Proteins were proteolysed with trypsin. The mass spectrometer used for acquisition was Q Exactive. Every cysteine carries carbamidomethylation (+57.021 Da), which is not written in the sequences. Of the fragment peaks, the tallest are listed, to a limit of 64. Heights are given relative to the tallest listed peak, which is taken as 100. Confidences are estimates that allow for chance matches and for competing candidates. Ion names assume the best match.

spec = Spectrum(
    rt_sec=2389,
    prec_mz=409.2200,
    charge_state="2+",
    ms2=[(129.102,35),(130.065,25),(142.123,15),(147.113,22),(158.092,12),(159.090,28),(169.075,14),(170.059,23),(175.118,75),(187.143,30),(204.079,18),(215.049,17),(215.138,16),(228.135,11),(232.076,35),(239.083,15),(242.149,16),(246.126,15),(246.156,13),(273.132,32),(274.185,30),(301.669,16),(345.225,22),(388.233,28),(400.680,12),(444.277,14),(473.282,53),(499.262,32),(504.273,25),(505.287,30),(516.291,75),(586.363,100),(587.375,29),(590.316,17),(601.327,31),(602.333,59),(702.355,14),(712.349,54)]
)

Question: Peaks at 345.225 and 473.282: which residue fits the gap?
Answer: The gap equals 128.057 and corresponds to glutamine (Q), which has a residue mass of 128.059.

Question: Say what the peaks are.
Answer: 586.363 y5; 175.118 y1; 473.282 y4; 232.076 b2; 345.225 y3; 204.079 a2; 246.156 y2; 158.092 y1-NH3

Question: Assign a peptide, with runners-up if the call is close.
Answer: ACLQVAR [0.99]

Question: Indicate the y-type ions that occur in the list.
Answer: y1, y2, y3, y4 and y5.

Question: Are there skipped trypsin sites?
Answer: Count: 0.